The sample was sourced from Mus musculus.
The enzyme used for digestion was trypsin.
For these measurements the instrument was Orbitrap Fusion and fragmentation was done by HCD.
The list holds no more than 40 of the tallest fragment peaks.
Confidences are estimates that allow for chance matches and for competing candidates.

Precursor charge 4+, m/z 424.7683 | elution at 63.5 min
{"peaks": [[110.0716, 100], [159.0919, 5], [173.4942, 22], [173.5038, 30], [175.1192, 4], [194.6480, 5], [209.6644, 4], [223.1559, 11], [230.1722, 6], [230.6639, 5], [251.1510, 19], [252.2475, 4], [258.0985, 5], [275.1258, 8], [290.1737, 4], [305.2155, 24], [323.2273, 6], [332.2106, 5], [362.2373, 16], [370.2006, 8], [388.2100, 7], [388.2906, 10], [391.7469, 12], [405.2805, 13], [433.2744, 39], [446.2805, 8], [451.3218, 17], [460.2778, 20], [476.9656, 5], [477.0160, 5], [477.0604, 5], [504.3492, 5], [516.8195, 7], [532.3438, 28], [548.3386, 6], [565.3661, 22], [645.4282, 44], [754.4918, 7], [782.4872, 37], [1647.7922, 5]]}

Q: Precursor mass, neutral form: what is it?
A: 1695.044 Da = 4 × (m/z − 1.00728).

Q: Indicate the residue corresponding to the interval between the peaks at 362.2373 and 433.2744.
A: A difference of 71.0371 is observed; it matches alanine (A), residue mass 71.0371.

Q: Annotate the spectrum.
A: imm. H 110.0716; b4 645.4282; b2 433.2744; b5 782.4872; b3 532.3438; tag ion 305.2155; y2 565.3661; b6²⁺ 460.2778; int. LH 251.1510; y1 451.3218; b1 362.2373; a2 405.2805; b5²⁺ 391.7469; int. LH-CO 223.1559; int. HH 275.1258; b7²⁺ 516.8195; int. LHH 388.2100; a5 754.4918; y2-NH3 548.3386; a3 504.3492

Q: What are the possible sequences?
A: [+304.2071]-GAVLHHLVNK[+304.2071], very high

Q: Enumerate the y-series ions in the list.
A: y1 and y2.

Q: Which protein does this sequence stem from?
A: Chromosome alignment-maintaining phosphoprotein 1 (Champ1, Q8K327), residues 712 to 721.

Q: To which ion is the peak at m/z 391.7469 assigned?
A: m/z 391.7469 is b5²⁺: the first 5 residues (GAVLH), charge 2+.

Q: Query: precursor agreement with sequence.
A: The deviation from the calculated m/z of 424.7683 is 0.0 ppm.